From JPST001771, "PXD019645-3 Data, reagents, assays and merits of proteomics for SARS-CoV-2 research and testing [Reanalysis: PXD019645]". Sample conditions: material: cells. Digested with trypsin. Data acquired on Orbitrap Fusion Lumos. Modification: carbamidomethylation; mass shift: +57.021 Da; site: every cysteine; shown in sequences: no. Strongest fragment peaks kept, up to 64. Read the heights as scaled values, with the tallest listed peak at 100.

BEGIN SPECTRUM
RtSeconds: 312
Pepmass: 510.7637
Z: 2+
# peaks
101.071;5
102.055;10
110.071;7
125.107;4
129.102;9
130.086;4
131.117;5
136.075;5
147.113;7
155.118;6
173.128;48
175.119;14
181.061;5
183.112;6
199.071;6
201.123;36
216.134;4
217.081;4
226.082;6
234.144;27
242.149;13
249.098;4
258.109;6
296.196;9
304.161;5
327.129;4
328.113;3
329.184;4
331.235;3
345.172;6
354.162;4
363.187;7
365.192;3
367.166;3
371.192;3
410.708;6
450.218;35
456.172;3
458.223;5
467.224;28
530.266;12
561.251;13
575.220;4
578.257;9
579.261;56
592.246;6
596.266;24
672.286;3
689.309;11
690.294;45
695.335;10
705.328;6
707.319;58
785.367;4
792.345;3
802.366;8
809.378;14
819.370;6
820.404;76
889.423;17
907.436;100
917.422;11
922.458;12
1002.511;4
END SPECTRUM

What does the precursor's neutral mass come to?
1019.513 Da; that is (m/z − 1.00728) times 2.

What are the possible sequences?
LSLQESESK 0.99

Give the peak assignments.
imm(Q) 101.071 | imm(E) 102.055 | y1-H2O 129.102 | y1-NH3 130.086 | y1 147.113 | a2 173.128 | b2-H2O 183.112 | internal ES-H2O 199.071 | b2 201.123 | y2-H2O 216.134 | internal ES 217.081 | y2 234.144 | internal LQ 242.149 | internal QE 258.109 | b3-H2O 296.196 | internal SLQ 329.184 | y6^2 354.162 | y3 363.187 | internal LQE 371.192 | y7^2 410.708 | y4 450.218 | internal SLQE 458.223 | y5-H2O 561.251 | y5 579.261 | y6-H2O 689.309 | y6-NH3 690.294 | y6 707.319 | y7 820.404 | y8-H2O 889.423 | y8 907.436

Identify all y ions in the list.
y1, y2, y3, y4, y5, y6, y7 and y8.